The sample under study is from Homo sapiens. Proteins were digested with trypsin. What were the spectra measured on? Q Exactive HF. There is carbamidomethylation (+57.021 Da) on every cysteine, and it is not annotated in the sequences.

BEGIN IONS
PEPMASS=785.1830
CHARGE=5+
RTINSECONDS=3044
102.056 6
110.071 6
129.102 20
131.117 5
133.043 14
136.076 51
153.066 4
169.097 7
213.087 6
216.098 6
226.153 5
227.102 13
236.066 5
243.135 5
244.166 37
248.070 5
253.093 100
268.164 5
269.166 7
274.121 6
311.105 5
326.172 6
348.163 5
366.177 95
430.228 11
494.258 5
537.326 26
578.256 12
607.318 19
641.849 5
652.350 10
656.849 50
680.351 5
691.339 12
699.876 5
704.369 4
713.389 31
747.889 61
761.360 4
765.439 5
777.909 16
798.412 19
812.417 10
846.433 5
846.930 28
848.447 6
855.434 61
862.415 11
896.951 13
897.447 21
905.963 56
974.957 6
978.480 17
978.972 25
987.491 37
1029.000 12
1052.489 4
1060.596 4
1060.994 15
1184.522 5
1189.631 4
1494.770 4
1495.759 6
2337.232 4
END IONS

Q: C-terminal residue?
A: Lysine (K).

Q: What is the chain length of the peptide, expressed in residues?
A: Residue count: 33.

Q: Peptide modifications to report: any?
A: Yes. On the peptide: oxidation on M17.

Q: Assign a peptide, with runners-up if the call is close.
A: DHLPDLKPEPAVIESCM[Oxidation]YTNTPDEQFILDRHPK (prob. 99%)

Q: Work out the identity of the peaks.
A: y2 at 244.17, y4 at 537.33, y4^2+ at 269.17, y5 at 652.35, y6 at 765.44, y10^2+ at 641.85, y12 at 1494.77, y12^2+ at 747.89, y13^2+ at 798.41, y14^2+ at 855.43, y15^2+ at 905.96, y16^2+ at 987.49, y17^2+ at 1060.99, b2 at 253.09, b3 at 366.18, b5 at 578.26, b6 at 691.34, b11^2+ at 607.32, b12^2+ at 656.85, b13^2+ at 713.39, b14^2+ at 777.91, b17^2+ at 974.96, y1-18 at 129.10, y2-18 at 226.15, y14-18^2+ at 846.43, y14-17^2+ at 846.93, y15-18^2+ at 896.95, y15-17^2+ at 897.45, y16-18^2+ at 978.48, y16-17^2+ at 978.97, y17-17^2+ at 1052.49, b3-18 at 348.16, b15-18^2+ at 812.42, internal PA at 169.10, internal PD at 213.09, internal TN at 216.10, internal PE at 227.10, internal IE at 243.14, internal SC at 248.07, internal PAV at 268.16, internal M[Oxidation]Y at 311.11, internal LPD at 326.17, internal PEPAV at 494.26, imm(E) at 102.06, imm(H) at 110.07, imm(C(cam)) at 133.04, imm(Y) at 136.08

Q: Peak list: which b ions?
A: b2, b3, b5, b6, b11, b12, b13, b14 and b17.

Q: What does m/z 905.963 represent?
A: m/z: 905.963 | Ion: y15^2+ | Description: the last 15 residues (TNTPDEQFILDRHPK), charge 2+

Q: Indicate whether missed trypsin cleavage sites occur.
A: 1, after R30.

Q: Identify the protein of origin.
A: Peroxisomal sarcosine oxidase (PIPOX, Q9P0Z9), residues 304 to 336.